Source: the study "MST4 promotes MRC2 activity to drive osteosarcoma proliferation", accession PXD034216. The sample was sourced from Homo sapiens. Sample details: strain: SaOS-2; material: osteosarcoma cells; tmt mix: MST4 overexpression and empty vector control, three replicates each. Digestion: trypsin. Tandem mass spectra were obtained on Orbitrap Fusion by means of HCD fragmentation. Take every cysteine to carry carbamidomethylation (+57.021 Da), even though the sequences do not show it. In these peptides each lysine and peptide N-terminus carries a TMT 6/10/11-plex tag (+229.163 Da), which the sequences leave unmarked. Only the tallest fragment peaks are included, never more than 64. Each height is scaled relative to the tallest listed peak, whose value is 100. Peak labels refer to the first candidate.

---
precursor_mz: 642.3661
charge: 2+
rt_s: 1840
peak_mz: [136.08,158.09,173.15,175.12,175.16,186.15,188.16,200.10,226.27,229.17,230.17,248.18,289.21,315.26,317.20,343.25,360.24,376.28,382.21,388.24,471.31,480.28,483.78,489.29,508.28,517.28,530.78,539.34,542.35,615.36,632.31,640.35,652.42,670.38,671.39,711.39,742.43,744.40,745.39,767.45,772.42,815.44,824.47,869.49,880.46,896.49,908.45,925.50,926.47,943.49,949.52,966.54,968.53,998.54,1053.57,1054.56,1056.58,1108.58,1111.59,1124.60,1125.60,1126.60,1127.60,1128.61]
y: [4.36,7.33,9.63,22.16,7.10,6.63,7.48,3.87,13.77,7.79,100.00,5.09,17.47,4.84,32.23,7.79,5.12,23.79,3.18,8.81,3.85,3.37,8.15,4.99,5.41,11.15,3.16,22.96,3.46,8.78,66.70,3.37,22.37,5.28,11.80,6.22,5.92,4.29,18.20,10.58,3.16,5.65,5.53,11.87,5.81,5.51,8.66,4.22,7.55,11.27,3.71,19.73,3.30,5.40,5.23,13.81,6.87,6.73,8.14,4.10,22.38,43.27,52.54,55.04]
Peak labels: 230.17 [intact tag], 632.31 [b4], 317.20 [b1], 376.28 [y1], 539.34 [y2], 652.42 [y3], 745.39 [b5], 289.21 [a1], 517.28 [b3], 767.45 [y4], 388.24 [b2], 908.45 [b6], 880.46 [a6], 896.49 [y5], 360.24 [a2], 489.29 [a3], 136.08 [immonium Y], 949.52 [y6-18]
Candidate: SAEDIYK
Probability: 0.99
Other possibilities: none in contention
Modified residues: only the fixed ones; Theoretical neutral mass: 1282.7175 Da; Share of listed intensity explained: 44%; Protein's organism: Homo sapiens; Neutral mass: 1282.718 Da; Residues whose order the peaks leave open: none